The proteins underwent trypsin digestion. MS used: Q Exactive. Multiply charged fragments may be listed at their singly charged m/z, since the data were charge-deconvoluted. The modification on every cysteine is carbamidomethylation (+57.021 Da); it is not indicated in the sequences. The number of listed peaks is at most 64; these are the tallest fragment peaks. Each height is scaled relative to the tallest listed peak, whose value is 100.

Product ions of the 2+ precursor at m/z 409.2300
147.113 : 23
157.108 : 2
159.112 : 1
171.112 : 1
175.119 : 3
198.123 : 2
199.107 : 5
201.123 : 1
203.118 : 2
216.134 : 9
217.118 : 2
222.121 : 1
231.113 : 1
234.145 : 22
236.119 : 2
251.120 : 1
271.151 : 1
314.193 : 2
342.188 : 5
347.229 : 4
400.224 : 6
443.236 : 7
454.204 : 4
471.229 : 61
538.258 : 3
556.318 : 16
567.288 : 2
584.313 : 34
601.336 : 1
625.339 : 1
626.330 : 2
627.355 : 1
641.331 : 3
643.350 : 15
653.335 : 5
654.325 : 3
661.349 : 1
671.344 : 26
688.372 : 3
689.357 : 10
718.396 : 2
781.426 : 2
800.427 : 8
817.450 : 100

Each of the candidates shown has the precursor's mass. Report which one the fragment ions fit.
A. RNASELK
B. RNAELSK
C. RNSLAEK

B
Matched fragment ions of the b and y series: 5 for A, 10 for B and 4 for C.

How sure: secure
Matched peaks: 147.113 is y1+, 201.123 is int LS, 216.134 is y2-H2O+, 217.118 is y2-NH3+, 234.145 is y2+, 236.119 is b4++, 271.151 is b2+, 314.193 is a3+, 342.188 is b3+, 347.229 is y3+, 400.224 is precursor-H2O++, 443.236 is a4+, 454.204 is b4-NH3+, 471.229 is b4+, 556.318 is a5+, 567.288 is b5-NH3+, 584.313 is b5+, 643.350 is a6+, 653.335 is b6-H2O+, 654.325 is b6-NH3+, 661.349 is y6+, 671.344 is b6+, 817.450 is precursor+